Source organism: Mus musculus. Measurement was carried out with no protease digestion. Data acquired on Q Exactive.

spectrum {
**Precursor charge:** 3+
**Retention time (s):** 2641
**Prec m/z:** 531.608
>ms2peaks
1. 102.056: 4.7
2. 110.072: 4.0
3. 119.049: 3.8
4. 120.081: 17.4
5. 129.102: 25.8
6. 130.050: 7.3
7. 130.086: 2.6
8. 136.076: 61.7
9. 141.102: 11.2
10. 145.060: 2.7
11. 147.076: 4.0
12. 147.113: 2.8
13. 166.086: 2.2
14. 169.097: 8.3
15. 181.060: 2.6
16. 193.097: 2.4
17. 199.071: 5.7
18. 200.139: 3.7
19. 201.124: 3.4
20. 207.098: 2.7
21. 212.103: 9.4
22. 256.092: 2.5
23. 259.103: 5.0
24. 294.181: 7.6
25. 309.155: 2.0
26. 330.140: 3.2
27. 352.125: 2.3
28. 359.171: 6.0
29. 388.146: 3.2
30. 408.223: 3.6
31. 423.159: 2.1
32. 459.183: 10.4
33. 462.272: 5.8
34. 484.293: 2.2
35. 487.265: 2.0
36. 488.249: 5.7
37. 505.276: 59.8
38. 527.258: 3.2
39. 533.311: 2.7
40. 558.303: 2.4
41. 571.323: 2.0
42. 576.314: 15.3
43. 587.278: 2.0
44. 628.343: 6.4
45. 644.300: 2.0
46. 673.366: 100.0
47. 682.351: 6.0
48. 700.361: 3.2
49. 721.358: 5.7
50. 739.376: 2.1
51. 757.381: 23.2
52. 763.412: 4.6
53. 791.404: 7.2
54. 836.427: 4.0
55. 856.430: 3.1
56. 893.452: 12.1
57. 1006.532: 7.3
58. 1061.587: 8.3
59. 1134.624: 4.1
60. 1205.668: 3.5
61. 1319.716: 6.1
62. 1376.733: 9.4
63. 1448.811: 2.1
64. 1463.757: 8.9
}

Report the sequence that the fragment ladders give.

Precursor (3+) at m/z 531.608: neutral mass 1591.802 Da.

y ions, from the C-terminus, starting at water plus a proton (19.018):
y1 147.113: +128.095 = K
y2 294.181: +147.068 = F
y3 408.223: +114.042 = N
y4 505.276: +97.053 = P
y5 576.314: +71.038 = A
y6 673.366: +97.052 = P
y7 836.427: +163.061 = Y
y8 893.452: +57.025 = G
y9 1006.532: +113.080 = L/I
y10 1134.624: +128.092 = K
y11 1205.668: +71.044 = A
y12 1319.716: +114.048 = N
y13 1376.733: +57.017 = G
y14 1463.757: +87.024 = S
Gap between the last y ion and the whole peptide (MH+): 129.05 = tentatively E

From a start of one proton (1.007), the b ions read from the N-terminal end:
b1 130.050: +129.043 = tentatively E
b(n) 388.146: +258.096 = tentatively E + E
b(n) 459.183: +71.037 = A
b(n) 587.278: +128.095 = K
b(n) 700.361: +113.083 = L/I
b(n) 757.381: +57.020 = G

What the steps support is {129.043}SGNAKLGYPAPNFK; they leave the rest open. Any L could be I.

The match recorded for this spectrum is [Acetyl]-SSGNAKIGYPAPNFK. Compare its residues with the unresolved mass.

129.043: [Acetyl]-S, 129.043 by calculation
The whole peptide comes to 1591.799 Da, against 1591.802 measured.

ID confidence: very strong
Interpreted peaks: 147.113 is y1; 294.181 is y2; 408.223 is y3; 505.276 is y4; 576.314 is y5; 673.366 is y6; 836.427 is y7; 893.452 is y8; 1006.532 is y9; 1134.624 is y10; 1205.668 is y11; 1319.716 is y12; 1376.733 is y13; 1463.757 is y14; 130.050 is b1; 388.146 is b4; 459.183 is b5; 587.278 is b6; 700.361 is b7; 757.381 is b8; 129.102 is y1-18; 130.086 is y1-17; 487.265 is y4-18; 488.249 is y4-17; 199.071 is b2-18; 256.092 is b3-18; 682.351 is b7-18; 739.376 is b8-18; 102.056 is a1; 141.102 is PA-28 internal; 145.060 is SG internal; 169.097 is PA internal; 200.139 is AK internal; 212.103 is PN internal; 259.103 is SGN internal; 330.140 is SGNA internal; 359.171 is PNF internal; 462.272 is KIGY internal; 527.258 is PAPNF internal; 120.081 is imm F; 136.076 is imm Y